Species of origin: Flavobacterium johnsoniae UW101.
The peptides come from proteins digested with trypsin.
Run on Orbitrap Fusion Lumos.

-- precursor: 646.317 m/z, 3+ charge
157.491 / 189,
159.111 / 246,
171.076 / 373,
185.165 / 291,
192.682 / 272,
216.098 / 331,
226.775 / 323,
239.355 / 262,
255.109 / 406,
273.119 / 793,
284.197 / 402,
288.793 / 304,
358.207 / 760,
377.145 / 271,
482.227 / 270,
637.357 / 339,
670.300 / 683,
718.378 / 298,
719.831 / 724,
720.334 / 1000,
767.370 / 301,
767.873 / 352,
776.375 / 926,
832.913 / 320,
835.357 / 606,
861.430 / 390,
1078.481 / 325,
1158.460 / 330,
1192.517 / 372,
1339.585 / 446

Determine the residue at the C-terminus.
K, that is, lysine.

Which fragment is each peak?
m/z 216.098: b_3
m/z 255.109: b_4-18
m/z 273.119: b_4
m/z 284.197: internal-GII
m/z 377.145: internal-FND
m/z 482.227: y_8^2+
m/z 670.300: y_11^2+
m/z 719.831: y_12^2+
m/z 720.334: y_6
m/z 767.370: y_13-18^2+
m/z 767.873: y_13-17^2+
m/z 776.375: y_13^2+
m/z 832.913: y_14^2+
m/z 835.357: y_7
m/z 861.430: y_15^2+
m/z 1078.481: y_9
m/z 1192.517: y_10
m/z 1339.585: y_11

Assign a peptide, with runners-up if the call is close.
SGAGIIVFNDKN[+0.9840]GYHSEK
Certainty: 98%

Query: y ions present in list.
y6, y7, y8, y9, y10, y11, y12, y13, y14 and y15.

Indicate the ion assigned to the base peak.
At m/z 720.334 the ion is y_6, which denotes the last 6 residues (GYHSEK), charge 1+.

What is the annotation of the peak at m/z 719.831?
Peak at m/z 719.831, assigned y_12^2+: the last 12 residues (VFNDKNGYHSEK), charge 2+.

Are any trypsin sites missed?
The enzyme failed to cut after K11, giving a count of 1.